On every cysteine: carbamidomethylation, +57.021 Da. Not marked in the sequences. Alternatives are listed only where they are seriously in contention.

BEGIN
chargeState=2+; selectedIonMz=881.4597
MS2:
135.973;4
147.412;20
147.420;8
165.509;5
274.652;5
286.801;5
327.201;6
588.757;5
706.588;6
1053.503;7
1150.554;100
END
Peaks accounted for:
y10+	1053.503
y11+ +P	1150.554
b4+	327.201
Proposed sequence: ALAAALTPPPASPDDAQR
Reliability: tentative

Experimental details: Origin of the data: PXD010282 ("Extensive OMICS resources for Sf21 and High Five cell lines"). The study covers Spodoptera frugiperda and Trichoplusia ni. The peptides result from digestion with trypsin. These are deconvoluted peaks, so an ion of higher charge, the precursor included, can appear at its 1+ m/z.